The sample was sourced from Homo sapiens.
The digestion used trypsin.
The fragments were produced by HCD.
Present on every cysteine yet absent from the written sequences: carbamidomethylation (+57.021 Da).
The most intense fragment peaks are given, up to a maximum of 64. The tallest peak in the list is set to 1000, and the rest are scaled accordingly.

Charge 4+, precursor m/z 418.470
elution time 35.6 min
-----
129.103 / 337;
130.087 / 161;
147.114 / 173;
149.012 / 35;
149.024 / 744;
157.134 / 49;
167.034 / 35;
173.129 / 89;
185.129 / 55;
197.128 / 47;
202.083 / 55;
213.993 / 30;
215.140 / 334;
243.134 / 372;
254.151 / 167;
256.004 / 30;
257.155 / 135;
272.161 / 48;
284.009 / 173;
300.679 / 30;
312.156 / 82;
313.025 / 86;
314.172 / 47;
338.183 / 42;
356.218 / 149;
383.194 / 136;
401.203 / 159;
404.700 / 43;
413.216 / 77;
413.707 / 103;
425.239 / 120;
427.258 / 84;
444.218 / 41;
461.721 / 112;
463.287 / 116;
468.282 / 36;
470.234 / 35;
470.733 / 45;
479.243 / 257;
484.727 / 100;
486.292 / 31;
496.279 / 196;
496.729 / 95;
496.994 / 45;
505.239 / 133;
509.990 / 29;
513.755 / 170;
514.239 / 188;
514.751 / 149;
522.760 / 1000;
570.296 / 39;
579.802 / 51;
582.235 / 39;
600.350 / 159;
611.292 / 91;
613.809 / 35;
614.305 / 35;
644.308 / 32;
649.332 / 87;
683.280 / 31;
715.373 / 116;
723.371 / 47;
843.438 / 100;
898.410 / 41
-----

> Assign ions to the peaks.
| m/z | ion |
|---|---|
| 129.103 | y1-H2O |
| 130.087 | y1-NH3 |
| 147.114 | y1 |
| 157.134 | IA-CO internal |
| 185.129 | IA internal |
| 202.083 | SN internal |
| 215.140 | a2 |
| 243.134 | b2 |
| 254.151 | IAS-H2O internal |
| 272.161 | IAS internal |
| 300.679 | y5++ |
| 314.172 | EIA internal |
| 356.218 | b3 |
| 401.203 | EIAS internal |
| 413.216 | y7-H2O++ |
| 413.707 | y7-NH3++ |
| 427.258 | b4 |
| 463.287 | y4 |
| 470.234 | y8-H2O++ |
| 470.733 | y8-NH3++ |
| 479.243 | y8++ |
| 496.279 | b5-H2O |
| 513.755 | y9-H2O++ |
| 514.239 | y9-NH3++ |
| 522.760 | y9++ |
| 570.296 | y10-H2O++ |
| 600.350 | y5 |
| 613.809 | y11-H2O++ |
| 614.305 | y11-NH3++ |
| 649.332 | y12-H2O++ |
| 715.373 | y6 |
| 843.438 | y7 |

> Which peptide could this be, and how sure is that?
LEIASLSNQDHTSKK, probability 90%

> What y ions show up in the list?
y1, y4, y5, y6, y7, y8 and y9.

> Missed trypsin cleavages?
Yes, 1; the enzyme did not cut after K14.

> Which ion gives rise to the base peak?
The signal at m/z 522.760 is annotated y9++: the last 9 residues (SNQDHTSKK), charge 2+.